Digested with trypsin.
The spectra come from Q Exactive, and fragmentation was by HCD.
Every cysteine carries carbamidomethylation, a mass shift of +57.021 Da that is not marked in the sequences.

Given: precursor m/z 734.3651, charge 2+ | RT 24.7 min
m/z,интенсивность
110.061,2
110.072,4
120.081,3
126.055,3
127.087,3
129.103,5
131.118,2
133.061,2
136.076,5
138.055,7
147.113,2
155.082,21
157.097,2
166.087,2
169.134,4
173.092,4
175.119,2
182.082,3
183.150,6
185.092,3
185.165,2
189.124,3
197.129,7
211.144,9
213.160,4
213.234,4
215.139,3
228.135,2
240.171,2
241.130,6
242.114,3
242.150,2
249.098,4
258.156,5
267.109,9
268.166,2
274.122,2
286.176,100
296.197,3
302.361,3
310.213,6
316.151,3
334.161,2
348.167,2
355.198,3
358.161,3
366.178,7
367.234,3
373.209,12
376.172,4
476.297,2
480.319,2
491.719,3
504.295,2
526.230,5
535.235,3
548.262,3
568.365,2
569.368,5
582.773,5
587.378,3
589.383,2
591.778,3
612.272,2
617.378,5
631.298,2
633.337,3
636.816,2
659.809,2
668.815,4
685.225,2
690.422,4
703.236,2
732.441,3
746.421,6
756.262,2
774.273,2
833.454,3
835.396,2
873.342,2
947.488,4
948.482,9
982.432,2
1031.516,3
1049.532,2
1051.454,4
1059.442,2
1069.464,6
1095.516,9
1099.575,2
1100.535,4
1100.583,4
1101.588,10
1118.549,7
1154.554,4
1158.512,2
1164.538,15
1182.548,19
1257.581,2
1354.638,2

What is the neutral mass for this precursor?
Applying (m/z − 1.00728) × 2 yields 1466.716 Da.

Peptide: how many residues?
Peptide length = 14 residues.

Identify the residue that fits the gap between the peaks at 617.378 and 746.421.
gap=129.043; residue=glutamate (E); residue mass=129.043

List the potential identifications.
IPVVAHESDM(ox)SPGL - high

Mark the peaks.
110.07 -> imm. H | 127.09 -> PG-CO internal | 155.08 -> PG internal | 157.10 -> SP-CO internal | 169.13 -> PV-CO internal | 183.15 -> a(2)+ | 185.09 -> SP internal | 189.12 -> y(2)+ | 197.13 -> PV internal | 211.14 -> b(2)+ | 242.11 -> SPG internal | 249.10 -> HE-H2O internal | 267.11 -> HE internal | 268.17 -> y(3)-H2O+ | 286.18 -> y(3)+ | 296.20 -> PVV internal | 310.21 -> b(3)+ | 355.20 -> y(4)-H2O+ | 367.23 -> PVVA internal | 373.21 -> y(4)+ | 480.32 -> b(5)+ | 504.30 -> PVVAH internal | 548.26 -> b(10)++ | 582.77 -> b(11)-H2O++ | 589.38 -> a(6)+ | 591.78 -> b(11)++ | 617.38 -> b(6)+ | 631.30 -> b(12)-H2O++ | 633.34 -> PVVAHE internal | 659.81 -> b(13)-H2O++ | 668.82 -> b(13)++ | 746.42 -> b(7)+ | 833.45 -> b(8)+ | 948.48 -> b(9)+ | 1031.52 -> b(10)-CH4SO+ | 1059.44 -> y(10)+ | 1095.52 -> b(10)+ | 1118.55 -> b(11)-CH4SO+ | 1154.55 -> a(11)+ | 1158.51 -> y(11)+ | 1164.54 -> b(11)-H2O+ | 1182.55 -> b(11)+ | 1257.58 -> y(12)+ | 1354.64 -> y(13)+

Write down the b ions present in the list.
b2, b3, b5, b6, b7, b8, b9, b10, b11 and b13.